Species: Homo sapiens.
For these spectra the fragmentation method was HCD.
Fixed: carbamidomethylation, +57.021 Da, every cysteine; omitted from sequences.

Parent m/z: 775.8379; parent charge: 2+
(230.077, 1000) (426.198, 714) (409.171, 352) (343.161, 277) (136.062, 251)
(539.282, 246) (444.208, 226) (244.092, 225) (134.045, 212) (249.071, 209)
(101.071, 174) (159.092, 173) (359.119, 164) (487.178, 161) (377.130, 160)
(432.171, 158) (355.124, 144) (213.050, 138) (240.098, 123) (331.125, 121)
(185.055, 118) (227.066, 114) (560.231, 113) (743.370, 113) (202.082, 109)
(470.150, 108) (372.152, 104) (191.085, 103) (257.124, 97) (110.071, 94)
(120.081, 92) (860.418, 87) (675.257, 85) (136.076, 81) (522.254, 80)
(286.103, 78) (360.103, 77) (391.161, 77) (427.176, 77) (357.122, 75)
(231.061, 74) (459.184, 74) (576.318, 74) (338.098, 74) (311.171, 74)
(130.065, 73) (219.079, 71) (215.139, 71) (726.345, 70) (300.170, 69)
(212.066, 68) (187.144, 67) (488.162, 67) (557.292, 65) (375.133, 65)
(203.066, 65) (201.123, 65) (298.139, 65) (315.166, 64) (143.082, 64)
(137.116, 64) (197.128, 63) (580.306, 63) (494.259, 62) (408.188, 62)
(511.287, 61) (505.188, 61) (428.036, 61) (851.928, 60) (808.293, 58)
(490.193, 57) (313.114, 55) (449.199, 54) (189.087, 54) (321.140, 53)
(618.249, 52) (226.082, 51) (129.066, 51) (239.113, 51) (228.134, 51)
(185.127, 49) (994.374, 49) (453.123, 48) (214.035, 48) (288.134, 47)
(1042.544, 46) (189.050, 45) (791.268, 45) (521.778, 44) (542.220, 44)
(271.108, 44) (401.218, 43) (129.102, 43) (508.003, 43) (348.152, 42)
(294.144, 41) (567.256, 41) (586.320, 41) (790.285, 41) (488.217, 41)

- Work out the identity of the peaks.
  m/z 134.045: y1 +D
m/z 249.071: y2 +D
m/z 377.130: y3 +Q
m/z 505.188: y4 +Q
m/z 808.293: y7 +TSD
m/z 994.374: y8 +W
m/z 230.077: b2 +DN
m/z 343.161: b3 +L
m/z 444.208: b4 +T
m/z 557.292: b5 +L
m/z 743.370: b6 +W
m/z 231.061: y2-18
m/z 359.119: y3-18
m/z 360.103: y3-17
m/z 487.178: y4-18
m/z 488.162: y4-17
m/z 790.285: y7-18
m/z 791.268: y7-17
m/z 212.066: b2-18
m/z 213.050: b2-17
m/z 426.198: b4-18
m/z 539.282: b5-18
m/z 726.345: b6-17
m/z 202.082: a2
m/z 315.166: a3
m/z 185.055: internal-SD-18
m/z 187.144: internal-LT-28
m/z 189.087: internal-TS
m/z 197.128: internal-LT-18
m/z 203.066: internal-SD
m/z 215.139: internal-LT
m/z 228.134: internal-NL
m/z 244.092: internal-DQ
m/z 257.124: internal-QQ
m/z 288.134: internal-WT
m/z 300.170: internal-LW
m/z 313.114: internal-SDQ-18
m/z 331.125: internal-SDQ
m/z 372.152: internal-DQQ
m/z 401.218: internal-TLW
m/z 432.171: internal-TSDQ
m/z 459.184: internal-SDQQ
m/z 490.193: internal-WTSD
m/z 101.071: Q immonium
m/z 159.092: W immonium

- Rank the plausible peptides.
  DNLTLWTSDQQDD, probability 99%

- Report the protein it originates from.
  14-3-3 protein gamma (YWHAG, P61981), residues 228 to 240.

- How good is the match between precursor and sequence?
  We calculate m/z 775.8339, so the error is +5.2 ppm.